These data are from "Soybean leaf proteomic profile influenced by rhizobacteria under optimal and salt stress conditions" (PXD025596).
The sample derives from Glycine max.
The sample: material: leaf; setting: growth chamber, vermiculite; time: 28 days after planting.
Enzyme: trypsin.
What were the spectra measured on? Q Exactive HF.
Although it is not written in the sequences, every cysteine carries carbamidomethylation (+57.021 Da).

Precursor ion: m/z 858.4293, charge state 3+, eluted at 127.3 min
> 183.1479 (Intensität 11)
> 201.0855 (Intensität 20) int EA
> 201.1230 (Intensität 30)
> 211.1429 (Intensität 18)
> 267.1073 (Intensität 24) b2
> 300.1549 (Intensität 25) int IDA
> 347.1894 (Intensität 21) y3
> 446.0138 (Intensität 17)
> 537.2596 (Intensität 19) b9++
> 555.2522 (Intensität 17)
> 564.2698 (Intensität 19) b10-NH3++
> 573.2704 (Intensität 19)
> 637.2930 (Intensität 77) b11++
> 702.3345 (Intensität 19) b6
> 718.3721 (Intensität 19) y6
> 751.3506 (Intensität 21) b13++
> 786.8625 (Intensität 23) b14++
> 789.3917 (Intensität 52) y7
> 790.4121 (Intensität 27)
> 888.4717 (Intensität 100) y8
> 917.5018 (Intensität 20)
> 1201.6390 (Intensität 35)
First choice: EHGLHQLEEAEIDAIVAEIEAEK
Conf.: good, 90%
Other contenders: n/a
Modifications: none
Monoisotopic mass: 2572.2657 Da
Mass error: +0.2 ppm
Cleavages seen: 10 of 22
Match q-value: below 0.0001
Protein match: Proteasome subunit alpha type (LOC100808731, A0A0R4J2M8)
Residues: 213-235
Organism: Glycine max
Precursor neutral mass: 2572.266 Da
Stretches of unproven order: E1-H2, G3-Q6, L7-E9, A10-E11, I12-D13, E18-E20, A21-K23